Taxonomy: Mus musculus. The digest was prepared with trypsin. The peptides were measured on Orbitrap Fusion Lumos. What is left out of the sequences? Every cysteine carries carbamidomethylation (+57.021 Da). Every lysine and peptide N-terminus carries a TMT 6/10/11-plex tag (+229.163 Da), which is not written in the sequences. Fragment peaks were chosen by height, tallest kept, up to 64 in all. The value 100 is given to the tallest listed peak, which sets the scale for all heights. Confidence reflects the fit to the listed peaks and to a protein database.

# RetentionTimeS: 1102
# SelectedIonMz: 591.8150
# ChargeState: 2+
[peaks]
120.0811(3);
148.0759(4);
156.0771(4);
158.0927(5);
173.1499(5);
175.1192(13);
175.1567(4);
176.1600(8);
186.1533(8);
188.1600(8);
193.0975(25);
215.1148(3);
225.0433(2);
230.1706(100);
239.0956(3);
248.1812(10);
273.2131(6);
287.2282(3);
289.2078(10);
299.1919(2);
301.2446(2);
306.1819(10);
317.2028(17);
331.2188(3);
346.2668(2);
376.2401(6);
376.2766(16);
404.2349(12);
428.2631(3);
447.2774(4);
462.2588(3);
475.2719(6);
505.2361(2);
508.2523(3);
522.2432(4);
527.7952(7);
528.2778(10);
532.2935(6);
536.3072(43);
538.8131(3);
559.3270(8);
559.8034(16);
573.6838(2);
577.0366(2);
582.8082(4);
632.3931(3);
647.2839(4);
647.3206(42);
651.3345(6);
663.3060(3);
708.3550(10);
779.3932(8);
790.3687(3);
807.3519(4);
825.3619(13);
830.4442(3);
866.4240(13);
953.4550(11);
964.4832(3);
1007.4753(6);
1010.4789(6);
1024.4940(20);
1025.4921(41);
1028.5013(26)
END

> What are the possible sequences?
1. SSAGDCK 0.99

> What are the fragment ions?
230.1706: intact tag, 289.2078: a1+, 317.2028: b1+, 376.2401: a2+, 376.2766: y1+, 404.2349: b2+, 447.2774: a3+, 475.2719: b3+, 532.2935: b4+, 536.3072: y2+, 582.8082: precursor-H2O++, 647.3206: b5+, 651.3345: y3+, 708.3550: y4+, 779.3932: y5+, 807.3519: b6+, 866.4240: y6+